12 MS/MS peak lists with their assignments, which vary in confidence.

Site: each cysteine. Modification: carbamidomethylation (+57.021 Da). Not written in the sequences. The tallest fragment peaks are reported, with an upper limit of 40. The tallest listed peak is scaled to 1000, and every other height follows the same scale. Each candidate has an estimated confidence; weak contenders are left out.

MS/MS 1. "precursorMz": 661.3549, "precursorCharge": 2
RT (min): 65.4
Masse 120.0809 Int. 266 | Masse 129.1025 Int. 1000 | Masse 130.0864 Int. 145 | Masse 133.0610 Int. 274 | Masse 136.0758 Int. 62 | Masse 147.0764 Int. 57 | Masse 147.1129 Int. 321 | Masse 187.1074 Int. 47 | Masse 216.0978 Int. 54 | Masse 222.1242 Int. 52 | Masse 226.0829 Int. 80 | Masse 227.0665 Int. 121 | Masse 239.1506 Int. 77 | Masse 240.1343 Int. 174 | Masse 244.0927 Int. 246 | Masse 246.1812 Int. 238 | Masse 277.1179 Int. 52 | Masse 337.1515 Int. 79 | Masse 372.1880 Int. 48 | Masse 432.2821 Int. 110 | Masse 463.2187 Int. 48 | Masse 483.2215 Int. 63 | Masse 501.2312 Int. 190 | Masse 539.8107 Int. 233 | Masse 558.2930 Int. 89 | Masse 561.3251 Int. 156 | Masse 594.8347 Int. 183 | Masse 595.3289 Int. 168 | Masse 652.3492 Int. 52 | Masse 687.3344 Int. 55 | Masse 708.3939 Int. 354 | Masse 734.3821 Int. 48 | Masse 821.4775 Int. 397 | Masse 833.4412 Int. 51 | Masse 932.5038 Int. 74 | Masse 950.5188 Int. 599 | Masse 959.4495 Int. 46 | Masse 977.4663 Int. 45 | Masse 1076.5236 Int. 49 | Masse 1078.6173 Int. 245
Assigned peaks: 120.08 immonium F, 129.10 y1-H2O, 130.09 y1-NH3, 147.11 y1, 187.11 int. SV, 216.10 a2, 226.08 b2-H2O, 227.07 b2-NH3, 244.09 b2, 246.18 y2, 277.12 int. FE, 372.19 b3, 432.28 y4, 463.22 int. FESV, 483.22 b4-H2O, 501.23 b4, 539.81 y9^2+, 561.33 y5, 594.83 y10-H2O^2+, 595.33 y10-NH3^2+, 652.35 parent-H2O^2+, 708.39 y6, 821.48 y7, 932.50 y8-H2O, 950.52 y8, 959.45 b8-H2O, 977.47 b8, 1076.52 b9, 1078.62 y9
Top candidate: DQKEIFESVVK, probability 99%
Bonds covered: 9 of 10; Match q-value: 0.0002; Order not shown by the fragments: D1-Q2

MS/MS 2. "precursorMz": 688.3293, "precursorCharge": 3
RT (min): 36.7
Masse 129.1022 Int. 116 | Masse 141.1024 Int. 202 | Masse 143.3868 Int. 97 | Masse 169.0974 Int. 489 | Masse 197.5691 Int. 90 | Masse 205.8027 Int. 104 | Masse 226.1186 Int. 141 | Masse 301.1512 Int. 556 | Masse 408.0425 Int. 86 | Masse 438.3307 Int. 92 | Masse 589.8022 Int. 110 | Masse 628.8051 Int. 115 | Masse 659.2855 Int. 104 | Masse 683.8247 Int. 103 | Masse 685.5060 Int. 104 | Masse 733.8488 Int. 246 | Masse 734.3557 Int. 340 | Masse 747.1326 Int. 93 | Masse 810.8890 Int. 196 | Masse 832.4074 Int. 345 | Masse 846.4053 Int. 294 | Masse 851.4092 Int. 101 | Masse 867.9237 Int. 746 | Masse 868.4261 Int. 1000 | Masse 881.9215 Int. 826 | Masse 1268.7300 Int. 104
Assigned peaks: 141.10 int. AP-CO, 169.10 int. AP, 226.12 int. AGP, 301.15 y4, 733.85 b17^2+, 734.36 b17^2+ M+1, 810.89 b19^2+, 846.41 b20^2+, 867.92 y22^2+, 868.43 y22^2+ M+1, 881.92 b21^2+
Top candidate: DRGYRGGAGPGGPGPGGPGAAPAGG, probability 60%

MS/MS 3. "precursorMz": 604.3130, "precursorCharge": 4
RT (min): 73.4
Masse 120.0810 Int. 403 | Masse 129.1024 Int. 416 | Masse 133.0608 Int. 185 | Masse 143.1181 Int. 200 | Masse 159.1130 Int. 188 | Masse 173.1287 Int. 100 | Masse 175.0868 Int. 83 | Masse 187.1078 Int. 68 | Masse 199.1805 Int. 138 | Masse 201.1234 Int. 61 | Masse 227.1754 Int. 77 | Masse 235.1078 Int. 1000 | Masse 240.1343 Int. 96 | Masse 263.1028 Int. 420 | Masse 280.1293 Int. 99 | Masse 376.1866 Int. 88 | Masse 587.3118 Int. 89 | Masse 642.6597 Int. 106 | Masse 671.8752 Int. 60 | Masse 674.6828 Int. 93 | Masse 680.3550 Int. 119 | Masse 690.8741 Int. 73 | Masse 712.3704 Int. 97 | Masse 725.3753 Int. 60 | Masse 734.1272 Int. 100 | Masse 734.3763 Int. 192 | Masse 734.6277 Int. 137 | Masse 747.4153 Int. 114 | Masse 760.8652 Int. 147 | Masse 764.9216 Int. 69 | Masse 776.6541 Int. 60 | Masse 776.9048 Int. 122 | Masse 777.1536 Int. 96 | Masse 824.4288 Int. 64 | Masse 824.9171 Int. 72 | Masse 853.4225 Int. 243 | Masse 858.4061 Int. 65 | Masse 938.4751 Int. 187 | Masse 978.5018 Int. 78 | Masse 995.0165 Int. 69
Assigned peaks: 120.08 immonium F, 133.06 y1, 199.18 int. LL-CO, 227.18 int. LL, 235.11 a2, 263.10 b2, 280.13 y2, 376.19 b3, 642.66 y16^3+, 680.36 y17^3+, 712.37 b18^3+, 858.41 y7, 995.02 b17-NH3^2+
Top candidate: DFLLAEKQKAQFHAQIHEFN, probability 90%
Bonds covered: 6 of 19; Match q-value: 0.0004; Order not shown by the fragments: D1-F2, A5-H13, A14-E18

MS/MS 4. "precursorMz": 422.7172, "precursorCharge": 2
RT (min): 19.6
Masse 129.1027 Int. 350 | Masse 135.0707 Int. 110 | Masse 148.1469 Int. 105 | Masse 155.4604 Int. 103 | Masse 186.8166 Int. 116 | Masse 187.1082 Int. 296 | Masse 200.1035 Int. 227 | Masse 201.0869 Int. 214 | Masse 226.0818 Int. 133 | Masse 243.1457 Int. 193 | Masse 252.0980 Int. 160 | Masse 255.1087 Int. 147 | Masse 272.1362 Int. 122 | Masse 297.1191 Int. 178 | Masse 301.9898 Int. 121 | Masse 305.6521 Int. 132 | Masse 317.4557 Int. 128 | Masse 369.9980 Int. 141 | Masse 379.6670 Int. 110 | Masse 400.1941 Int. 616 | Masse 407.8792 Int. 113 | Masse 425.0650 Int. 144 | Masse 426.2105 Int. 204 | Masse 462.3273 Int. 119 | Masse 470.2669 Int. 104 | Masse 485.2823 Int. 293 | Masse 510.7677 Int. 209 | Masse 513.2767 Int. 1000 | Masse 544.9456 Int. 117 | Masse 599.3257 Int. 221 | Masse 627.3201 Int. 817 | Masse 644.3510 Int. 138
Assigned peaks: 200.10 y2-H2O, 201.09 y2-NH3, 255.11 b2-NH3, 272.14 b2, 305.65 b6-NH3^2+, 400.19 b4, 485.28 a5, 513.28 b5, 599.33 a6, 627.32 b6
Top candidate: DRAGLNQA, probability 99%
Bonds covered: 4 of 7; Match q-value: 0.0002; Order not shown by the fragments: D1-R2, A3-G4, Q7-A8

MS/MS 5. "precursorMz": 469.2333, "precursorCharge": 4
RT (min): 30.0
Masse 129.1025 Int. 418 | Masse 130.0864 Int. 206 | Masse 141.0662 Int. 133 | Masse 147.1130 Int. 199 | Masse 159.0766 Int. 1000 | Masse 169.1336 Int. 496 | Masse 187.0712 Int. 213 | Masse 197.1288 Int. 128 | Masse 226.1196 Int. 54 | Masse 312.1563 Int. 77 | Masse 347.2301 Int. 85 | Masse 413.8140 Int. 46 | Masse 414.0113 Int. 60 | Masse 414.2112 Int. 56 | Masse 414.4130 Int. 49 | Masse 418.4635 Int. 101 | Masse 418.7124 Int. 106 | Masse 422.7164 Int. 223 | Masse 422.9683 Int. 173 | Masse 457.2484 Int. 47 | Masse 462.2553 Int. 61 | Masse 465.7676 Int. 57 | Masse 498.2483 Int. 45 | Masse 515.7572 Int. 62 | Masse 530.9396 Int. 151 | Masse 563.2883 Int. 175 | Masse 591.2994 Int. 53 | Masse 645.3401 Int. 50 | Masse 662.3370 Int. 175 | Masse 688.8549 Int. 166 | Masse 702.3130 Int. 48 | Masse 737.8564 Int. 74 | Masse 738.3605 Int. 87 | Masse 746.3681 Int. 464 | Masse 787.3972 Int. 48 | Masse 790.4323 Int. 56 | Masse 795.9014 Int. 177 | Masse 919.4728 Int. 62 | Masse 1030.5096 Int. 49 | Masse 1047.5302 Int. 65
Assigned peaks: 129.10 y1-H2O, 130.09 y1-NH3, 147.11 y1, 159.08 a2, 169.13 int. PV-CO, 187.07 b2, 197.13 int. PV, 312.16 int. PVD, 347.23 y3, 422.72 y15^4+, 422.97 y15^4+ M+1, 462.26 y4, 515.76 y9-NH3^2+, 530.94 y14^3+, 563.29 y15^3+, 591.30 y5, 645.34 y11^2+, 662.34 y6, 688.85 y12^2+, 737.86 y13-NH3^2+, 738.36 y13-NH3^2+ M+1, 746.37 y13^2+, 787.40 y14-NH3^2+, 790.43 y7, 795.90 y14^2+, 919.47 y8, 1030.51 y9-NH3, 1047.53 y9
Top candidate: DAPVDSNKQEKAEDSLK, probability 99%
Bonds covered: 13 of 16; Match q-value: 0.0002; Order not shown by the fragments: D1-A2, N7-K8, S15-L16

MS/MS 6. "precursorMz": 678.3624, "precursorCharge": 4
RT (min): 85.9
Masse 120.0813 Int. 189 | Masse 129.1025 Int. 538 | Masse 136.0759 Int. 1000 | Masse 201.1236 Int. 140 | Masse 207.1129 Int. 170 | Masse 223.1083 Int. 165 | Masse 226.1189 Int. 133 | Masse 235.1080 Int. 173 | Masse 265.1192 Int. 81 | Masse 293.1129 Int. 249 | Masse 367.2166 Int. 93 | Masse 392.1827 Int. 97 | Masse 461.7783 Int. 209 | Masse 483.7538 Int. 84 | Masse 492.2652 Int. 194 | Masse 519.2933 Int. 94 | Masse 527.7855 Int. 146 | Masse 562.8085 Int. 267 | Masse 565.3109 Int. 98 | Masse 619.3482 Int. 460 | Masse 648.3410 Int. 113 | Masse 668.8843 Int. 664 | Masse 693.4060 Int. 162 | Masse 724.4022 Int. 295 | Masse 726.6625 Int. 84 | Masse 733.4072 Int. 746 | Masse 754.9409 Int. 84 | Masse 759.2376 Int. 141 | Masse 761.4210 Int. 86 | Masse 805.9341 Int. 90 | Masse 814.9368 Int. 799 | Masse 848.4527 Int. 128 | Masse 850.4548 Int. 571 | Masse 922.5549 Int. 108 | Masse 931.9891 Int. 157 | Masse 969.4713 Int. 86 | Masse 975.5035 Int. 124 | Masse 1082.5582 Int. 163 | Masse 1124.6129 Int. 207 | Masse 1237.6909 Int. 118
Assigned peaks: 120.08 immonium F, 136.08 immonium Y, 201.12 int. IS, 207.11 int. YA-CO, 226.12 b2-H2O, 235.11 int. YA, 265.12 int. YE-CO, 293.11 int. YE, 392.18 y3-NH3, 461.78 y7^2+, 519.29 b4, 562.81 y9^2+, 565.31 y4, 619.35 y10^2+, 648.34 b5, 668.88 y11^2+, 693.41 y5, 724.40 y12-H2O^2+, 733.41 y12^2+, 761.42 b6, 805.93 y13-H2O^2+, 814.94 y13^2+, 848.45 b7, 850.45 y14^2+, 922.55 y7, 931.99 y15^2+, 975.50 y16^2+, 1082.56 b9, 1124.61 y9, 1237.69 y10
Top candidate: DKFKEISYAYEVLSDTKKRQVY, probability 90%
Bonds covered: 13 of 21; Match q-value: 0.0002; Order not shown by the fragments: D1-K4, S14-D15, T16-K17, R19-Y22

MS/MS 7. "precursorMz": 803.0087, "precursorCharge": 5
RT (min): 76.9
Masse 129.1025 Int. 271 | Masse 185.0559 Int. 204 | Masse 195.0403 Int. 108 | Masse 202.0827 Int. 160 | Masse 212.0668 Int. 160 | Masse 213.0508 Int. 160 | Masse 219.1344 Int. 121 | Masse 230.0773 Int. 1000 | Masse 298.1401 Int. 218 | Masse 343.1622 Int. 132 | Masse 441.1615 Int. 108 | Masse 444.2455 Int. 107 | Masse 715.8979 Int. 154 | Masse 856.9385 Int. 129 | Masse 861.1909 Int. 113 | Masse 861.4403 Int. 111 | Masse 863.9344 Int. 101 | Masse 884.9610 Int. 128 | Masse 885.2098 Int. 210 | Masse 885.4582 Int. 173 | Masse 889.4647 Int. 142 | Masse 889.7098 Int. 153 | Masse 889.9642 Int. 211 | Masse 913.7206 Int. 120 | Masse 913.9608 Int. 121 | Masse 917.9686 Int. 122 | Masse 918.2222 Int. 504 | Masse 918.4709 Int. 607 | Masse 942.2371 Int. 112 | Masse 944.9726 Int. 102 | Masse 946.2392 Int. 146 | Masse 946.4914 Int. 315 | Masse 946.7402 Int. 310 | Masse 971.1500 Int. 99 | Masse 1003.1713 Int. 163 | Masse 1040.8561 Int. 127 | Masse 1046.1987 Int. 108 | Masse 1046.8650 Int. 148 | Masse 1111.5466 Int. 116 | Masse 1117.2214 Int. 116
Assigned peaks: 202.08 a2, 212.07 b2-H2O, 213.05 b2-NH3, 219.13 y2, 230.08 b2, 343.16 b3, 441.16 b4-NH3, 444.25 int. VKES, 715.90 y13^2+, 944.97 y17^2+, 1117.22 b29^3+
Top candidate: DNIDLNVEKPNKRVNELMNNDDERSPSIVKESVIS, probability 60%

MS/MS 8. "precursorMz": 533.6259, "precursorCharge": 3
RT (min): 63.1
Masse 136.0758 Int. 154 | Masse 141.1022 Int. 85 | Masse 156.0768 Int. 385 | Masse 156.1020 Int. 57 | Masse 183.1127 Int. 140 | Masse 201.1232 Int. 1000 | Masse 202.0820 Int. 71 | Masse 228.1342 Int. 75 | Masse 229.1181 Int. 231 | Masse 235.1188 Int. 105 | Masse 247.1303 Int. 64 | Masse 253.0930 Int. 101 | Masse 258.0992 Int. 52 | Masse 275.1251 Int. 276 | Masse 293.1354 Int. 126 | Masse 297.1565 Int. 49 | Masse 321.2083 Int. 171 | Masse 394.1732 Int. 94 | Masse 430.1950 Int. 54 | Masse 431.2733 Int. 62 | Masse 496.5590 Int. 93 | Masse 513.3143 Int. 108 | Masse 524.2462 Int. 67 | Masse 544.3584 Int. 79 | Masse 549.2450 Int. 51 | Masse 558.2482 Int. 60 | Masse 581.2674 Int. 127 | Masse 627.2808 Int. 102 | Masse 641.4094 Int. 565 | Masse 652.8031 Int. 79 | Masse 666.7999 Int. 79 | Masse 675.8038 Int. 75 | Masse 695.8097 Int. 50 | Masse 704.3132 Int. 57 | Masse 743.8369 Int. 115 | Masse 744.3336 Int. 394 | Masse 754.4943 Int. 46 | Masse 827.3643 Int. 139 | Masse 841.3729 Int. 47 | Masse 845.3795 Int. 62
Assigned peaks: 136.08 immonium Y, 253.09 b2, 321.21 y5^2+, 431.27 y3, 524.25 b5, 544.36 y4, 581.27 b6, 641.41 y5, 744.33 b7, 754.49 y6, 827.36 b8-H2O, 845.38 b8
Top candidate: DHSLAGYTLPLQRK, probability 99%
Bonds covered: 8 of 13; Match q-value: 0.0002; Order not shown by the fragments: D1-H2, S3-A5, Q12-K14

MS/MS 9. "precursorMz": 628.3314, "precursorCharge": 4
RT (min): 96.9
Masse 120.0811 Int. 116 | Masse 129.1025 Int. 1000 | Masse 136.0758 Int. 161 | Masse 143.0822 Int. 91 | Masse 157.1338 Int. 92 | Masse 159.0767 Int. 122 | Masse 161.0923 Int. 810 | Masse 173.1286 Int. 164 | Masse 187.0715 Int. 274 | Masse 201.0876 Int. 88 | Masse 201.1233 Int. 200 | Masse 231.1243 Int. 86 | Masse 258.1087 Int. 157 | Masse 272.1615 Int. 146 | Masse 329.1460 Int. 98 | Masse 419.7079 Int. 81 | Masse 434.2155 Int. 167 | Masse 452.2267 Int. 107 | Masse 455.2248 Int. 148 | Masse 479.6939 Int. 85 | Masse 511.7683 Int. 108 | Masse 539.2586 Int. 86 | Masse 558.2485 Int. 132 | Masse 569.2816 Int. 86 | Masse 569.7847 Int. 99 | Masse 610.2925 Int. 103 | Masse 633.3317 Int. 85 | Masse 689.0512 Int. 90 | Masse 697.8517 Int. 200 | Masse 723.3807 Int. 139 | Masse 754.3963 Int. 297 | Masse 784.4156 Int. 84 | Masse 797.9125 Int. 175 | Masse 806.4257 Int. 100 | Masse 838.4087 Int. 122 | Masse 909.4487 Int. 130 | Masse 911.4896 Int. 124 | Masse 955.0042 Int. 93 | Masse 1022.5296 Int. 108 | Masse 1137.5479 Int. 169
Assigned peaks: 143.08 y2-H2O, 159.08 a2, 161.09 y2, 173.13 int. LS-CO, 187.07 b2, 201.09 int. EA, 201.12 int. LS, 258.11 int. AGE, 272.16 int. SAI, 329.15 y4-H2O, 419.71 b8^2+, 434.22 b4-H2O, 452.23 b4, 455.22 b9^2+, 511.77 b10^2+, 539.26 b5, 569.28 b11^2+, 569.78 b11^2+ M+1, 610.29 b6, 633.33 b12^2+, 697.85 b13^2+, 723.38 b7, 754.40 b14^2+, 797.91 b15^2+, 838.41 b8, 909.45 b9, 911.49 b17^2+, 955.00 b18^2+, 1022.53 b10, 1137.55 b11
Top candidate: DAKHSAIDALDKELSKVSLAAGEAA, probability 99%
Bonds covered: 16 of 24; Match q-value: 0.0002; Order not shown by the fragments: D1-A2, K3-H4, K16-V17, L19-E23

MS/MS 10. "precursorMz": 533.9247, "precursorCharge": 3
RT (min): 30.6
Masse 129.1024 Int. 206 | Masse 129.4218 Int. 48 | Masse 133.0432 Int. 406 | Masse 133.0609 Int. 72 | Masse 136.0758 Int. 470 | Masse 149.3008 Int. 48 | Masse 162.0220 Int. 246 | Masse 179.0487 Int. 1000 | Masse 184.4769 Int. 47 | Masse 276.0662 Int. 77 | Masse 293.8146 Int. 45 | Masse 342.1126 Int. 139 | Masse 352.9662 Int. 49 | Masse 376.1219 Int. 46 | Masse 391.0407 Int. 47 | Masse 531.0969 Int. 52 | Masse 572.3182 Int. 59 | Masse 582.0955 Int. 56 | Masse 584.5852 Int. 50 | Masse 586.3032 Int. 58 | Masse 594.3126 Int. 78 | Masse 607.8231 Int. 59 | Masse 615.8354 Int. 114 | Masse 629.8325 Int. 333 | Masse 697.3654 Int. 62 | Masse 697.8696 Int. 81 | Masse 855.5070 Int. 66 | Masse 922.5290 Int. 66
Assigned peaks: 133.04 immonium C(cam), 136.08 immonium Y, 179.05 y1, 276.07 b2, 342.11 y2, 594.31 b10^2+, 629.83 b11^2+
Top candidate: DCKLKRTSPTAYC, probability 90%
Bonds covered: 4 of 12; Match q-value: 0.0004; Order not shown by the fragments: D1-C2, K3-T10

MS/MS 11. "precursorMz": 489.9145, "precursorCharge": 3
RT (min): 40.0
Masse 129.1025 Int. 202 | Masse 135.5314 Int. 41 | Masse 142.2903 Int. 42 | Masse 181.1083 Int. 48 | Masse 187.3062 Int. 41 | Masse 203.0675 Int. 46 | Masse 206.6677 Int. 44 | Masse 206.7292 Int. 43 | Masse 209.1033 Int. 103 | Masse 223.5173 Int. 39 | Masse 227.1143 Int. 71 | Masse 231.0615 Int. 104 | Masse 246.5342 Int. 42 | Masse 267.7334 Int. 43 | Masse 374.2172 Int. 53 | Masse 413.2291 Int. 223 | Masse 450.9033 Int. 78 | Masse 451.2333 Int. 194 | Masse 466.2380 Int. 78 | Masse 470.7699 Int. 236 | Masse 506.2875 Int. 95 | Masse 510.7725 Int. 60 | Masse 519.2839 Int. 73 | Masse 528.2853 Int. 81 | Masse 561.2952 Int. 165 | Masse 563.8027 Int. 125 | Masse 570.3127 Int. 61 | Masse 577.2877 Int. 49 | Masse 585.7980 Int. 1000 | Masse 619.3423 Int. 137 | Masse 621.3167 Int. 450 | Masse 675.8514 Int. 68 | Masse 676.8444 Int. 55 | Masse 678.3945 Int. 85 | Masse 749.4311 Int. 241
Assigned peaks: 203.07 a2, 209.10 y2-H2O, 227.11 y2, 231.06 b2, 413.23 y12^3+, 510.77 y10-NH3^2+, 519.28 y10^2+, 528.29 b10^2+, 561.30 y11-NH3^2+, 577.29 b11-NH3^2+, 585.80 b11^2+, 619.34 y12^2+, 621.32 b12^2+
Top candidate: DDVTGARRAIDAHA, probability 90%
Bonds covered: 5 of 13; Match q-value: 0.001; Order not shown by the fragments: V3-T4, G5-I10, H13-A14

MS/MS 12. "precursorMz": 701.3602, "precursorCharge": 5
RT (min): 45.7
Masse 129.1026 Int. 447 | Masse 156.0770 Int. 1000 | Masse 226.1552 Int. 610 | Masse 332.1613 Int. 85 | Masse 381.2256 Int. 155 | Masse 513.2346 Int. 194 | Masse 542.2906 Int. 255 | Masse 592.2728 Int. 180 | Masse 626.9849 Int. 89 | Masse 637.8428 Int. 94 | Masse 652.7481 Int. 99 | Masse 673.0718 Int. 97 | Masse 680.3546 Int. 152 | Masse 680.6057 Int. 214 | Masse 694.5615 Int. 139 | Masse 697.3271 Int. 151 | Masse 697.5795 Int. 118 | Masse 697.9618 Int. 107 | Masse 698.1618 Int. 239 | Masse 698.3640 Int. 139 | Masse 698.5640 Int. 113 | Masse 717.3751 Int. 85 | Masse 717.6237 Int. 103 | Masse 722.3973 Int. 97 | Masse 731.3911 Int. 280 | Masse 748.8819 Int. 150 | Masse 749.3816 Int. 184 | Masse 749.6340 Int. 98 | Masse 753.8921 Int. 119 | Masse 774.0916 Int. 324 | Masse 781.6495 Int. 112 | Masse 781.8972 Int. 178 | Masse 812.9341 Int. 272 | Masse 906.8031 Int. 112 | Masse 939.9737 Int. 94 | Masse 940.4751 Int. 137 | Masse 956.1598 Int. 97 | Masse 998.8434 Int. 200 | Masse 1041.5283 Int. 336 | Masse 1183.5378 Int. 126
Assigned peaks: 156.08 y1, 226.16 int. KP, 381.23 y3, 542.29 b13^3+, 592.27 y10^2+, 626.98 y16^3+, 697.96 parent-NH3^5+, 698.16 parent-NH3^5+ M+1, 698.36 parent-NH3^5+ M+2, 698.56 parent-NH3^5+ M+3, 731.39 b18^3+, 748.88 b12^2+, 749.38 b12^2+ M+1, 774.09 b19^3+, 812.93 b13^2+, 906.80 b23^3+, 939.97 y16^2+, 940.48 y16^2+ M+1, 998.84 b25^3+, 1041.53 b26^3+, 1183.54 y10
Top candidate: DEWRPAERVTQKKPKDNLKPEGDFEQPKH, probability 90%
Bonds covered: 8 of 28; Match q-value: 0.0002; Order not shown by the fragments: D1-K12, P14-L18, P20-D23, F24-E25, P27-K28

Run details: The sample analysed here came from Trichoplusia ni. Sample details: strain: High Five cells; material: purified recombinant human UBR4/KCMF1/CALM1 complex with copurified insect proteins; extract: HisTrap affinity and size-exclusion purification. Digestion protease: Asp-N. For these measurements the instrument was Orbitrap Exploris 480 and fragmentation was done by HCD.